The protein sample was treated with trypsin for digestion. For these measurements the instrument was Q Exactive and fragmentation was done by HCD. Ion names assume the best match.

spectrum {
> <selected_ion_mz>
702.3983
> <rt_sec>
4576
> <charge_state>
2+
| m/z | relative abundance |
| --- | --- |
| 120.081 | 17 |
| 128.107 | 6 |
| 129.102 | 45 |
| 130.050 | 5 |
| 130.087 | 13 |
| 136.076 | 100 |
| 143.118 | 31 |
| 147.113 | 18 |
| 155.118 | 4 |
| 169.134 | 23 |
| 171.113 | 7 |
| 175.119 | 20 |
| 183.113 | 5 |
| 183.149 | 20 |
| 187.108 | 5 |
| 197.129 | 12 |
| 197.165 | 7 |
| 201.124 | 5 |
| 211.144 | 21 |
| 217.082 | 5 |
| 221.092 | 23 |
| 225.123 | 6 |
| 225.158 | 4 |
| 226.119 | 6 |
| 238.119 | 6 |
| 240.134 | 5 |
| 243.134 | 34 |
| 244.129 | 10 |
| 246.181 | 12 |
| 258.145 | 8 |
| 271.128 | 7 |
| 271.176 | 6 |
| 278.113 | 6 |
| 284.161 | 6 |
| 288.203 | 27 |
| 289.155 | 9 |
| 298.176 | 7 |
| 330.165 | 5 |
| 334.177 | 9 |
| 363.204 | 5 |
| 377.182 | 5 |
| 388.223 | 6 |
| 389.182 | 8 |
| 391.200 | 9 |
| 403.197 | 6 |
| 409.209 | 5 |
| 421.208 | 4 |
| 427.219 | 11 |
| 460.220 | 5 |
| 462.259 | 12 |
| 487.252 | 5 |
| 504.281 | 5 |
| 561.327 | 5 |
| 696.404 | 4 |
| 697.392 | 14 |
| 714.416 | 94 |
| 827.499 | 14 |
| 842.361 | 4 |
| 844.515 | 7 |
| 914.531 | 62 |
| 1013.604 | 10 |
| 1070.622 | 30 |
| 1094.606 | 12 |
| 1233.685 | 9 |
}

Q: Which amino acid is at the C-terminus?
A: Arginine, R.

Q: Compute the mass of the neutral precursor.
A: 1402.782 Da, obtained as 2 × (m/z − 1.00728).

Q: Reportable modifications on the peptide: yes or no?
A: No, none to report.

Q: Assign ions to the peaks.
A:
  175.119 y1
  288.203 y2
  504.281 y4
  714.416 y6
  827.499 y7
  914.531 y8
  1013.604 y9
  1070.622 y10
  1233.685 y11
  171.113 b2
  334.177 b3
  391.200 b4
  271.176 y2-NH3
  487.252 y4-NH3
  696.404 y6-H2O
  697.392 y6-NH3
  143.118 a2
  363.204 a4
  183.113 int. SI-H2O
  183.149 int. IP-CO
  187.108 int. VS
  201.124 int. SI
  211.144 int. IP
  217.082 int. SE
  221.092 int. YG
  225.123 int. EI-H2O
  226.119 int. GVS-H2O
  243.134 int. EI
  244.129 int. GVS
  298.176 int. SIP
  330.165 int. ISE
  427.219 int. PISE
  136.076 imm(Y)

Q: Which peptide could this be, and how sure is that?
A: GIYGVSIPISEIR
Confidence: 0.99

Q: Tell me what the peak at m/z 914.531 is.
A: m/z 914.531 is y8: the last 8 residues (SIPISEIR), charge 1+.